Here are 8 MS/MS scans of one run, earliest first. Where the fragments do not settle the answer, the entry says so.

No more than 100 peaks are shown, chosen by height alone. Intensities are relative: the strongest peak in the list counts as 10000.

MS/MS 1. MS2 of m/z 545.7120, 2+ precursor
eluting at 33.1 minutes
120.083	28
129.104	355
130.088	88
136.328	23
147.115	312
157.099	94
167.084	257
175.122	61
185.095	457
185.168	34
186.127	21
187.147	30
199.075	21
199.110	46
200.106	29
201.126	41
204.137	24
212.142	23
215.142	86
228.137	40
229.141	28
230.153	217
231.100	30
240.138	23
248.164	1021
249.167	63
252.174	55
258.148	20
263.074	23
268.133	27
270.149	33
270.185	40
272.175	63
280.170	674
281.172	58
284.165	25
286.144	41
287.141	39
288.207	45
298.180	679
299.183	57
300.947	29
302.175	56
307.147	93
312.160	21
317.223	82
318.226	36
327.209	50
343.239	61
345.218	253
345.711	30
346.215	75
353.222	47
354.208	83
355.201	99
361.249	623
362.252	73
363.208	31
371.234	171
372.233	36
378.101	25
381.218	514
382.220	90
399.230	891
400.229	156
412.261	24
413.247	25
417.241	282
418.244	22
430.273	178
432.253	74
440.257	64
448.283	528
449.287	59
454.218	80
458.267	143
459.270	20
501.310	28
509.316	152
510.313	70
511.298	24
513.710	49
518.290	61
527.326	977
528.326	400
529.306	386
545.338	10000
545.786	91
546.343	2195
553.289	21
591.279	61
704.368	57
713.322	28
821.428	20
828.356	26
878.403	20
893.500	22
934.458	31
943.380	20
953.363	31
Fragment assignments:
  147.115 y1
  307.147 y2
  454.218 y3
  553.289 y4
  713.322 y5
  828.356 y6
  943.380 y7
  263.074 b2
  378.101 b3
  129.104 y1-H2O
  130.088 y1-NH3
  199.075 b2-CH4SO
  513.710 precursor-CH4SO++
  120.083 immonium F
Leading candidate: M(ox)N(deam)DC(cam)VFC(cam)K
Estimated confidence: probable, 90%
Could also be: none in contention
Precursor error: +15.1 ppm; Bonds covered: 7 of 7; Precursor neutral mass: 1089.409 Da; Order not shown by the fragments: none

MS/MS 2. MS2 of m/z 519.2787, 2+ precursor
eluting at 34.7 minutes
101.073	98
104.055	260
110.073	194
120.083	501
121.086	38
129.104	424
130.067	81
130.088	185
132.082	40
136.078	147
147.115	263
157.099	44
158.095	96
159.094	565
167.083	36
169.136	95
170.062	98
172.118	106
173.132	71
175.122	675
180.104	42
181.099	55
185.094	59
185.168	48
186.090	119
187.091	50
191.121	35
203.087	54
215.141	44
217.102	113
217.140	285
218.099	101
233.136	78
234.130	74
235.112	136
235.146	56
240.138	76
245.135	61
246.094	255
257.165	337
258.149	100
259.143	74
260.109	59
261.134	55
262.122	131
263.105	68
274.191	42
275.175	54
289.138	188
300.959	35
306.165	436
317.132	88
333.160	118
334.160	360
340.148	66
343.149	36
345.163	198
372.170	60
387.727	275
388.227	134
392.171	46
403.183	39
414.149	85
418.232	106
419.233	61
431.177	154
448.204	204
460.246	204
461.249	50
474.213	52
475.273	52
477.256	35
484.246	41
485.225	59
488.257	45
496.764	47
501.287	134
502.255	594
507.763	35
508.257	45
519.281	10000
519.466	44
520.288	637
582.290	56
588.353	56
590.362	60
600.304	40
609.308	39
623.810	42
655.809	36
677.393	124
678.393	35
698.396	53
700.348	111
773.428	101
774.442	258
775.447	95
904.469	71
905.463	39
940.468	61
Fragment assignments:
  147.115 y1
  275.175 y2
  590.362 y5
  677.393 y6
  774.442 y7
  387.727 y7++
  263.105 b2
  129.104 y1-H2O
  130.088 y1-NH3
  257.165 y2-H2O
  258.149 y2-NH3
  235.112 a2
  101.073 immonium Q
  120.083 immonium F
  121.086 immonium F isotope
  388.227 y7++ isotope
  678.393 y6 isotope
  775.447 y7 isotope
Leading candidate: FDPSTTIQK with an M+1 precursor
Estimated confidence: favoured, 80%
Could also be: none in contention
Precursor neutral mass: 1036.543 Da (M+1 peak)

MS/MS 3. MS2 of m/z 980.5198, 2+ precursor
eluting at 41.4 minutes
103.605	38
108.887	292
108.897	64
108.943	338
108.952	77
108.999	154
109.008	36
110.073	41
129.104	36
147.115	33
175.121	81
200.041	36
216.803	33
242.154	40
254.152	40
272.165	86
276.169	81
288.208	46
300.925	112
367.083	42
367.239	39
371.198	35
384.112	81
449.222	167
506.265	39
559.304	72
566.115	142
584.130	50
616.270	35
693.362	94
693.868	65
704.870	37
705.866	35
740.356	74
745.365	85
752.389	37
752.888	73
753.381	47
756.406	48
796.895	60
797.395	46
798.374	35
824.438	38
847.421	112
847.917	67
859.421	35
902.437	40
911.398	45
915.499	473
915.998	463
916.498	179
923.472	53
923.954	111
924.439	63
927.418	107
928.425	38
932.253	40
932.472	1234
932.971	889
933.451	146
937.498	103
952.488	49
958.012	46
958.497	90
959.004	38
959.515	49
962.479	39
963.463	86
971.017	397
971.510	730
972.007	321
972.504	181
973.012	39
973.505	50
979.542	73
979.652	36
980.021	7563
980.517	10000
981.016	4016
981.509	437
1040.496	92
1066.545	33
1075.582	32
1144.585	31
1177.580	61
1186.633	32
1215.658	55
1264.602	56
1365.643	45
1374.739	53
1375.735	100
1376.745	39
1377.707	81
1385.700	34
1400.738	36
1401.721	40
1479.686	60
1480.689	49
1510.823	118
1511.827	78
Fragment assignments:
  175.121 y1
  559.304 y6
  745.365 y8
  859.421 y9
  1186.633 y12
  1510.823 y15
  915.499 y17++
  449.222 b3
  1400.738 b12
  971.017 precursor-H2O++
  971.510 precursor-NH3++
  980.021 precursor++
  915.998 y17++ isotope
  916.498 y17++ 2nd isotope
  972.007 precursor-NH3++ isotope
  972.504 precursor-NH3++ 2nd isotope
  973.012 precursor-NH3++ 3rd isotope
  980.517 precursor++ isotope
  981.016 precursor++ 2nd isotope
  981.509 precursor++ 3rd isotope
  1511.827 y15 isotope
Leading candidate: EYRPQVTILNGENAAAGR with an M+1 precursor
Estimated confidence: uncertain, 45%
Could also be: none in contention
Precursor neutral mass: 1959.025 Da (M+1 peak)

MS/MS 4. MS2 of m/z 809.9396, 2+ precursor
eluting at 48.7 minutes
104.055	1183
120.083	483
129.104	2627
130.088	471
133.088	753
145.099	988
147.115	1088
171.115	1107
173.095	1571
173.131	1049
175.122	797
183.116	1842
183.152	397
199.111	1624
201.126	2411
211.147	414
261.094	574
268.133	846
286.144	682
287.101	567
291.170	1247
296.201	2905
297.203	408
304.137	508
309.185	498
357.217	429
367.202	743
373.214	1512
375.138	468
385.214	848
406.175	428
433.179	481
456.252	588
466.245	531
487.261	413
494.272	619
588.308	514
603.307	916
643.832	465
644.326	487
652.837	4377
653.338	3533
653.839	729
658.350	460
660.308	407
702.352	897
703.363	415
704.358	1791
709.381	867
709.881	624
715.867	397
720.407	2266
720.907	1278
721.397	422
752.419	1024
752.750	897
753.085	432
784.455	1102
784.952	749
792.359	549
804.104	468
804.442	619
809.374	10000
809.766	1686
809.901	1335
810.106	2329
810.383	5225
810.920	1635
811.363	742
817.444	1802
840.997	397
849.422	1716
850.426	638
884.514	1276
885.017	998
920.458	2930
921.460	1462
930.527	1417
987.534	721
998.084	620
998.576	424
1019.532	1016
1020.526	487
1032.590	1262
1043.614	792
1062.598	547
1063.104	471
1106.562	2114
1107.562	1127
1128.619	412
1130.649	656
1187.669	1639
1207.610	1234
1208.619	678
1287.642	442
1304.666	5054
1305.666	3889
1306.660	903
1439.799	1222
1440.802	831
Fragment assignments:
  147.115 y1
  373.214 y3
  487.261 y4
  588.308 y5
  702.352 y6
  849.422 y7
  920.458 y8
  1019.532 y9
  1106.562 y10
  1207.610 y11
  1304.666 y12
  652.837 y12++
  709.381 y13++
  201.126 b2
  129.104 y1-H2O
  130.088 y1-NH3
  1287.642 y12-NH3
  643.832 y12-H2O++
  644.326 y12-NH3++
  183.116 b2-H2O
  296.201 b3-H2O
  173.131 a2
  268.133 int PTS-H2O
  286.144 int PTS
  385.214 int PTSV
  456.252 int PTSVA
  120.083 immonium F
  297.203 b3-H2O isotope
  653.338 y12++ isotope
  653.839 y12++ 2nd isotope
  709.881 y13++ isotope
  850.426 y7 isotope
  921.460 y8 isotope
  1107.562 y10 isotope
  1208.619 y11 isotope
  1305.666 y12 isotope
  1306.660 y12 2nd isotope
Leading candidate: VTIPTSVAFNTNPEK with an M+1 precursor
Estimated confidence: secure, 99%
Could also be: none in contention
Bonds covered: 12 of 14; Precursor neutral mass: 1617.865 Da (M+1 peak); Order not shown by the fragments: V1-T2, P13-E14

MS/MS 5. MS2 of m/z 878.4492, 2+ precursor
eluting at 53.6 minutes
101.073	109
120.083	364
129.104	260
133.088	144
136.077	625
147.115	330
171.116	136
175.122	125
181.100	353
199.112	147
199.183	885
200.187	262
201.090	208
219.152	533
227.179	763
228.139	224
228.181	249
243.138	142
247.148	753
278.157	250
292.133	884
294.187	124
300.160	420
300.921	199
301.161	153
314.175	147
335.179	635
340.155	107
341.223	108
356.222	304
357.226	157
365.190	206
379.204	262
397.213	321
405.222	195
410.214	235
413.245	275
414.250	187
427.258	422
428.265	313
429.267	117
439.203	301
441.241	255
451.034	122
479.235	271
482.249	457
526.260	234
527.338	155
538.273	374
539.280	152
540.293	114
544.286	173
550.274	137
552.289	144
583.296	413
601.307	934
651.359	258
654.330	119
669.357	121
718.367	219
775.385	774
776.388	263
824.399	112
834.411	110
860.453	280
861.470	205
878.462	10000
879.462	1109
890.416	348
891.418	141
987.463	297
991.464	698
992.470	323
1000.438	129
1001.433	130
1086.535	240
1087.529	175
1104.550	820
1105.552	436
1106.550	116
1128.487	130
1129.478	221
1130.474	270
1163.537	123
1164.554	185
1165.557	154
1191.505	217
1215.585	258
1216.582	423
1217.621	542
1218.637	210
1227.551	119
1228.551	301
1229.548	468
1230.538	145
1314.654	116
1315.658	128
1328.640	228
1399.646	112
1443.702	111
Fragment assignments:
  147.115 y1
  278.157 y2
  365.190 y3
  479.235 y4
  550.274 y5
  718.367 y7
  775.385 y8
  890.416 y9
  991.464 y10
  1104.550 y11
  247.148 b2
  410.214 b3
  538.273 b4
  651.359 b5
  129.104 y1-H2O
  1086.535 y11-H2O
  219.152 a2
  405.222 int YQI
  439.203 int FYQ
  552.289 int FYQI
  101.073 immonium Q
  120.083 immonium F
  136.077 immonium Y
  539.280 b4 isotope
  776.388 y8 isotope
  891.418 y9 isotope
  992.470 y10 isotope
  1105.552 y11 isotope
  1106.550 y11 2nd isotope
Leading candidate: VFYQILTDGPAANSMK with an M+1 precursor
Estimated confidence: probable, 90%
Could also be: none in contention
Bonds covered: 13 of 15; Precursor neutral mass: 1754.884 Da (M+1 peak); Order not shown by the fragments: V1-F2, P10-A11

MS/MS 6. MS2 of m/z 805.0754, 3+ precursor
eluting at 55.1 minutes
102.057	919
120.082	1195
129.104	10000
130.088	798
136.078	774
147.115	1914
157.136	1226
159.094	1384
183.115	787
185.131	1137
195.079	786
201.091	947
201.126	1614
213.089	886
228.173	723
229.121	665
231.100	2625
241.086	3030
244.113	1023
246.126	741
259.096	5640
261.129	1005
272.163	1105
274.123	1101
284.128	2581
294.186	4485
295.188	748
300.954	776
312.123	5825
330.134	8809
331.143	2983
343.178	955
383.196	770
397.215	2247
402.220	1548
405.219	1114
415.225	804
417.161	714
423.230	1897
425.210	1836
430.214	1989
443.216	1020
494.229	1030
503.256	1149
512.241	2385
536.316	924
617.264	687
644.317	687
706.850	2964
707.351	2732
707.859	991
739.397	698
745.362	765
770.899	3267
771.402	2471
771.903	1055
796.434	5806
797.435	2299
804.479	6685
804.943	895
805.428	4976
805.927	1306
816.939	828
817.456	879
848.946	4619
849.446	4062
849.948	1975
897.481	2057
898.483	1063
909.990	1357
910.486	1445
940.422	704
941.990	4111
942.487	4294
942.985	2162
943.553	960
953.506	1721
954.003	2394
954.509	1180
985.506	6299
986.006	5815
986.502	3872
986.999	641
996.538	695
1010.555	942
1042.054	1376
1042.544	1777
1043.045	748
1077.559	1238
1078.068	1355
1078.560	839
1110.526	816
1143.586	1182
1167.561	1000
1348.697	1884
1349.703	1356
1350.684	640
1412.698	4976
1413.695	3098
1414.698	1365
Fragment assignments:
  147.115 y1
  294.186 y2
  423.230 y3
  536.316 y4
  796.434 y6
  897.481 y7
  1143.586 y9
  1412.698 y12
  706.850 y12++
  770.899 y13++
  848.946 y15++
  941.990 y16++
  985.506 y17++
  1042.054 y18++
  1077.559 y19++
  259.096 b2
  330.134 b3
  443.216 b4
  129.104 y1-H2O
  130.088 y1-NH3
  405.219 y3-H2O
  1348.697 y12-CH4SO
  909.990 y16-CH4SO++
  953.506 y17-CH4SO++
  241.086 b2-H2O
  312.123 b3-H2O
  425.210 b4-H2O
  512.241 b5-H2O
  102.057 a1
  231.100 a2
  415.225 a4
  157.136 int AL-CO
  183.115 int LS-H2O
  185.131 int AL
  201.091 int EA
  201.126 int LS
  228.173 int VK
  244.113 int WG
  246.126 int SW-CO
  261.129 int PY
  272.163 int ALS
  274.123 int SW
  331.143 int SWG
  343.178 int WGV
  430.214 int SWGV
  503.256 int PYIE
  617.264 int PGDM(ox)VT
  120.082 immonium F
  136.078 immonium Y
  159.094 immonium W
  295.188 y2 isotope
  707.351 y12++ isotope
  707.859 y12++ 2nd isotope
  771.402 y13++ isotope
  771.903 y13++ 2nd isotope
  797.435 y6 isotope
  849.446 y15++ isotope
  849.948 y15++ 2nd isotope
  898.483 y7 isotope
  910.486 y16-CH4SO++ isotope
  942.487 y16++ isotope
  942.985 y16++ 2nd isotope
  954.003 y17-CH4SO++ isotope
  954.509 y17-CH4SO++ 2nd isotope
  986.006 y17++ isotope
  986.502 y17++ 2nd isotope
  986.999 y17++ 3rd isotope
  1078.068 y19++ isotope
  1078.560 y19++ 2nd isotope
  1349.703 y12-CH4SO isotope
  1413.695 y12 isotope
  1414.698 y12 2nd isotope
Leading candidate: EEALSWGVKPGDM(ox)VTPYIEFK with an M+1 precursor
Estimated confidence: probable, 95%
Could also be: none in contention
Bonds covered: 14 of 20; Precursor neutral mass: 2412.204 Da (M+1 peak); Order not shown by the fragments: G7-V8, P10-D12, M13-V14, P16-Y17

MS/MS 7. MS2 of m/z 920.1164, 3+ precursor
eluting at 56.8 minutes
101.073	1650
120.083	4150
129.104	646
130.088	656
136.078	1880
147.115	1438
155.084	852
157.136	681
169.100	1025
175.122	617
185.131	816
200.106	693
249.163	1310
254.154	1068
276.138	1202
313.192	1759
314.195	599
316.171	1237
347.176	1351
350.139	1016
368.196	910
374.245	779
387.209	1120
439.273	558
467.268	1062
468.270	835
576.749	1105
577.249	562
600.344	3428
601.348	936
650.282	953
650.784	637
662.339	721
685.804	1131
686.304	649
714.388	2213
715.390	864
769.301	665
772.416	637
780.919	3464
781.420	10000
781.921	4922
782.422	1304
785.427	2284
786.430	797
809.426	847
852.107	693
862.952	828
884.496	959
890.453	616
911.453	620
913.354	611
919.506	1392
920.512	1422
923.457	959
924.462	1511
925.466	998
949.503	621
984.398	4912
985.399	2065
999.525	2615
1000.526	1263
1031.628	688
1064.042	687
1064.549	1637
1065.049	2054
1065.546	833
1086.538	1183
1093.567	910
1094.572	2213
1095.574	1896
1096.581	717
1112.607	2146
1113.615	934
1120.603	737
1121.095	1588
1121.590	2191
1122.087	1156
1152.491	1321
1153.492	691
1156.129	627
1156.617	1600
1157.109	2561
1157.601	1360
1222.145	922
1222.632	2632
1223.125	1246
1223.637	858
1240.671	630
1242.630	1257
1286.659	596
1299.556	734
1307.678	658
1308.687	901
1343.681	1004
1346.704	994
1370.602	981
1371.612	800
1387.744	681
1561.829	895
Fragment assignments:
  147.115 y1
  374.245 y3
  600.344 y5
  714.388 y6
  785.427 y7
  884.496 y8
  999.525 y9
  1112.607 y10
  1240.671 y11
  1387.744 y12
  769.301 b6
  913.354 b8
  984.398 b9
  1152.491 b11
  576.749 b11++
  1299.556 b12
  650.282 b12++
  1370.602 b13
  685.804 b13++
  129.104 y1-H2O
  130.088 y1-NH3
  316.171 int PAF
  347.176 int AFQ
  387.209 int APAF
  662.339 int PAFAFQ
  101.073 immonium Q
  120.083 immonium F
  577.249 b11++ isotope
  601.348 y5 isotope
  650.784 b12++ isotope
  686.304 b13++ isotope
  715.390 y6 isotope
  786.430 y7 isotope
  985.399 b9 isotope
  1000.526 y9 isotope
  1113.615 y10 isotope
  1153.492 b11 isotope
  1371.612 b13 isotope
Leading candidate: HNC(cam)EDLSGAPAFAFQLDVANPENIK with an M+1 precursor
Estimated confidence: secure, 99%
Could also be: none in contention
Bonds covered: 15 of 24; Precursor neutral mass: 2757.327 Da (M+1 peak); Order not shown by the fragments: H1-L6, S7-G8, P10-A11, P21-E22, N23-I24

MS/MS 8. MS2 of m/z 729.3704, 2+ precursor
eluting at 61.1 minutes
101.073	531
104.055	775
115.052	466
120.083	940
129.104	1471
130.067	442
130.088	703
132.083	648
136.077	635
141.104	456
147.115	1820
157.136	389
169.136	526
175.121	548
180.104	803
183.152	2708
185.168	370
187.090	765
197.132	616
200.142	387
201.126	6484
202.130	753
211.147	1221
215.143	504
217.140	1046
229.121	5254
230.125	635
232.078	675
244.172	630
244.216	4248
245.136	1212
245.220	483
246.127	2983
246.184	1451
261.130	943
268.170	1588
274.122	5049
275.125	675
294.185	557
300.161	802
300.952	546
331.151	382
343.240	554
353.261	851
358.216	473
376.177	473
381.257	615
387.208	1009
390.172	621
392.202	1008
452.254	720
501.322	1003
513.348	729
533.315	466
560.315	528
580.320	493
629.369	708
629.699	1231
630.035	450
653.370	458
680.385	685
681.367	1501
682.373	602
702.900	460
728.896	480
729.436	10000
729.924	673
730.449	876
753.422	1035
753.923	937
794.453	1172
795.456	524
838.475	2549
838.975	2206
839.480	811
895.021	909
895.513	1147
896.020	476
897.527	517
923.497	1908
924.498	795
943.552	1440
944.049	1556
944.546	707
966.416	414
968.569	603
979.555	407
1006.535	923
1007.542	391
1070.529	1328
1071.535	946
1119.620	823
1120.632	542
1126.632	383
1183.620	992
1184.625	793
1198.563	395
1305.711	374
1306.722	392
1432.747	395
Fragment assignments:
  147.115 y1
  294.185 y2
  452.254 y4
  580.320 y5
  681.367 y6
  794.453 y7
  923.497 y8
  1070.529 y9
  1183.620 y10
  274.122 b2
  387.208 b3
  129.104 y1-H2O
  130.088 y1-NH3
  1006.535 y9-CH4SO
  1119.620 y10-CH4SO
  1305.711 y11-CH4SO
  246.127 a2
  390.172 int LM(ox)E
  101.073 immonium Q
  104.055 immonium M
  120.083 immonium F
  275.125 b2 isotope
  682.373 y6 isotope
  795.456 y7 isotope
  924.498 y8 isotope
  1007.542 y9-CH4SO isotope
  1071.535 y9 isotope
  1120.632 y10-CH4SO isotope
  1184.625 y10 isotope
  1306.722 y11-CH4SO isotope
Leading candidate: SWLM(ox)ELTQSAFK with an M+1 precursor
Estimated confidence: secure, 99%
Could also be: none in contention
Bonds covered: 9 of 11; Precursor neutral mass: 1456.726 Da (M+1 peak); Order not shown by the fragments: S1-W2, S9-A10

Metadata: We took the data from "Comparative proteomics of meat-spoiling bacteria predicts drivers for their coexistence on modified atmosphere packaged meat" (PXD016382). Proteins were proteolysed with trypsin. The spectra come from Q Exactive HF-X, and fragmentation was by HCD.